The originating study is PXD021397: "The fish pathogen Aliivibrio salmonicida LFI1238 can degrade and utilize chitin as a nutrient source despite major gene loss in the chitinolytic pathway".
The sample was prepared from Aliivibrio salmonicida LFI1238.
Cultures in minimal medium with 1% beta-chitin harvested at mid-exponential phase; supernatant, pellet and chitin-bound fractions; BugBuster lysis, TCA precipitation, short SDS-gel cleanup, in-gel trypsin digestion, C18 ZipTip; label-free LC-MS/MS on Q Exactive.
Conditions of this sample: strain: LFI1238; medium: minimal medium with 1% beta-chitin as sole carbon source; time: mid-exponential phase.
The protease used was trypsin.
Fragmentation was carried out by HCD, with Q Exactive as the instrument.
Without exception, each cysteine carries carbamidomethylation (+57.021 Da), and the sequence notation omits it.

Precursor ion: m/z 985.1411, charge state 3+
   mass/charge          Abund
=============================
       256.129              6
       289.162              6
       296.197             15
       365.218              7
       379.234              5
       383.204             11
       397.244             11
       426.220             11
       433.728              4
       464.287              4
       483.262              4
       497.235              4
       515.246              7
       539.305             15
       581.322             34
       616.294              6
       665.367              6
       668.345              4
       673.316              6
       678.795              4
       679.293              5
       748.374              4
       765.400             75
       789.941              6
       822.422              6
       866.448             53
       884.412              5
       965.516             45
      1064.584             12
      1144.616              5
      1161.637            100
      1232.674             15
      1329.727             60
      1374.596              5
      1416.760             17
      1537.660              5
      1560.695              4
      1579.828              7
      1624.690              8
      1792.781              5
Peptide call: VGDKDTGPNTGGM[+15.9949]GAYSPAPVVTPEIHNR
Conf.: 99%
Competing matches: none close
Calculated mass: 2952.4036 Da | Intensity explained: 97% | From protein: Phosphoribosylamine--glycine ligase (purD, B6ENA9) | Residues: 218-246 | Observed mass: 2952.401 Da
Annotation:
int. TGP	256.129
y2	289.162
int. PVV	296.197
int. PAPV	365.218
y6^2	383.204
int. PVVT	397.244
y3	426.220
y7^2	433.728
int. PAPVV	464.287
y8^2	483.262
b5-H2O	497.235
b5	515.246
y4	539.305
y10^2	581.322
b6	616.294
y12^2	665.367
y5	668.345
b7	673.316
b15-H2O^2	678.795
b15-NH3^2	679.293
y6-NH3	748.374
y6	765.400
y7	866.448
b9	884.412
y8	965.516
y9	1064.584
y10-NH3	1144.616
y10	1161.637
y11	1232.674
y12	1329.727
b15	1374.596
y13	1416.760
b16	1537.660
b17-CH4SO	1560.695
y14	1579.828
b17	1624.690
b19	1792.781